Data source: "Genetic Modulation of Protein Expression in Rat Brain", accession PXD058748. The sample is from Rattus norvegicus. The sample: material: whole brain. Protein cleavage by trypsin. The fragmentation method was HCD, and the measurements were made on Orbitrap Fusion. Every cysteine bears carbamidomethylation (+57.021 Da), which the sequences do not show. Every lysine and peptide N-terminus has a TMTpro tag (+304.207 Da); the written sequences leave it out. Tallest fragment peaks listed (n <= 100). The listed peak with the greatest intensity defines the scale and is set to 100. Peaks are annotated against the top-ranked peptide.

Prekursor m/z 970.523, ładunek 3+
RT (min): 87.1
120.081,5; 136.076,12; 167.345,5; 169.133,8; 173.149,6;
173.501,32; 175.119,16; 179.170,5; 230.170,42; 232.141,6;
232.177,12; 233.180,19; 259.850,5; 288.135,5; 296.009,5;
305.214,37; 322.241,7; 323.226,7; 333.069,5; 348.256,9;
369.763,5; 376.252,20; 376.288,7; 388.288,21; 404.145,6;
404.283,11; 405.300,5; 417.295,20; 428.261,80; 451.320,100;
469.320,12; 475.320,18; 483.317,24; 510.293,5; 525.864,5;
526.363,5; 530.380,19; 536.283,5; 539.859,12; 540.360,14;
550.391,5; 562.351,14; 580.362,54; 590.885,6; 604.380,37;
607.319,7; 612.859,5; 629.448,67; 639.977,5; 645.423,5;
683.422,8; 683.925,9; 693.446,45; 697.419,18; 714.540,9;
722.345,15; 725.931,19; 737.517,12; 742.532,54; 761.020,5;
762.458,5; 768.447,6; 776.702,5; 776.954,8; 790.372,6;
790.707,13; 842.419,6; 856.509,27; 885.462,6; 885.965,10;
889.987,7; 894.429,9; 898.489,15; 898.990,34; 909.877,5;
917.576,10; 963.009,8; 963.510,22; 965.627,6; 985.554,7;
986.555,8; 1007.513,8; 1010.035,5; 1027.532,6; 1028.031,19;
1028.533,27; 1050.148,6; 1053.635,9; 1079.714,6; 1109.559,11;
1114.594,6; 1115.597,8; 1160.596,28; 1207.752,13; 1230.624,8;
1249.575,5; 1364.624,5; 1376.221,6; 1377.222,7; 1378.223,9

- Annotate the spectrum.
  451.320: y1
580.362: y2
693.446: y3
856.509: y4
985.554: y5
1114.594: y6
737.517: b1
965.627: b3
483.317: b3++
539.859: b4++
1207.752: b5
604.380: b5++
697.419: b6++
725.931: b7++
898.489: b10++
963.009: b11++
1027.532: b12++
562.351: y2-H2O
136.076: immonium Y
305.214: whole tag
540.360: b4++ M+1
1115.597: y6 M+1

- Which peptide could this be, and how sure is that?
    KVELEWGTEDEEYLEK, 99%

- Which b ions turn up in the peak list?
  b1, b3, b4, b5, b6, b7, b10, b11 and b12.

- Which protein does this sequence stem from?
  Histone deacetylase 11 (Hdac11, A0ABK0KYX2), residues 311 to 326.

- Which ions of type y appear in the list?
  y1, y2, y3, y4, y5 and y6.

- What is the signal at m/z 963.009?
  The ion at m/z 963.009 is b11++, corresponding to the first 11 residues (KVELEWGTEDE), charge 2+.